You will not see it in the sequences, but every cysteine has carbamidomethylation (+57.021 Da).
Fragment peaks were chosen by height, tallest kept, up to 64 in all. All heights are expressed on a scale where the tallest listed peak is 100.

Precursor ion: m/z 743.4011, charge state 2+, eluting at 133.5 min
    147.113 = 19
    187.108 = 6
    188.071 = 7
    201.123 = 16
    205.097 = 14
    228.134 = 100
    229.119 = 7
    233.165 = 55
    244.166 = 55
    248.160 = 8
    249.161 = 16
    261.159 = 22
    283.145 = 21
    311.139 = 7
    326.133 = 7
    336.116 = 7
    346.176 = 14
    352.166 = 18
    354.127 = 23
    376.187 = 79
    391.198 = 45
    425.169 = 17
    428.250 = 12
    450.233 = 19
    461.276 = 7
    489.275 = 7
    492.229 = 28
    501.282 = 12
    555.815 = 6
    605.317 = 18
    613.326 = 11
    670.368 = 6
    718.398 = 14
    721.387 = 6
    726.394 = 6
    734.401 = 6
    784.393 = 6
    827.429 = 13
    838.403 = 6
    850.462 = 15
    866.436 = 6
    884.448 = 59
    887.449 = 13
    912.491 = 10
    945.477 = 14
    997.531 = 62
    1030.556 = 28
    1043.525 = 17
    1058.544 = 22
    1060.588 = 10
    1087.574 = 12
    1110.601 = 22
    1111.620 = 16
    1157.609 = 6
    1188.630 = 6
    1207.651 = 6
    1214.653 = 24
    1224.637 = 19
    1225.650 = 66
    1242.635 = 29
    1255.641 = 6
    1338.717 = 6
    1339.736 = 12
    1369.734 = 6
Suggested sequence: not identified
Precursor neutral mass: 1484.788 Da

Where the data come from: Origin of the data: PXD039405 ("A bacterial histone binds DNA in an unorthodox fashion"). Sample conditions: organism: Bdellovibrio bacteriovorus; material: cells; extract: whole cell extract; method: Q Exactive, HCD, 120 min gradient. Digested with trypsin. Acquired with HCD fragmentation.